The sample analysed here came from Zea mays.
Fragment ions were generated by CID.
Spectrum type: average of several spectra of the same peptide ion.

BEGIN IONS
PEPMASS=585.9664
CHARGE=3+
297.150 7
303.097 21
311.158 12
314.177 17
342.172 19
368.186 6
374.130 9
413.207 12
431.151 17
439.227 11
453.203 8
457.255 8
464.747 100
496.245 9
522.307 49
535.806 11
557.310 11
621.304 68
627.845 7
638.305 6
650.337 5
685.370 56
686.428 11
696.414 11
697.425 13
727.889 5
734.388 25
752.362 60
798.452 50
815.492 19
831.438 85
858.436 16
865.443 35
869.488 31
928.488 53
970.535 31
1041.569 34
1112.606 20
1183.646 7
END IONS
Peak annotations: 522.307 (y4); 685.370 (y5); 798.452 (y6); 869.488 (y7); 970.535 (y8); 1041.569 (y9); 1112.606 (y10); 1183.646 (y11); 627.845 (y12^2); 303.097 (b2); 374.130 (b3); 431.151 (b4)
Call: [+42.0106]-MEAGAAAAATAIYPLHR (prob. 0.99)
Formula: C77H122N22O23S
Cleavages seen: 12 of 16
Order not shown by the fragments: M1-E2, P14-R17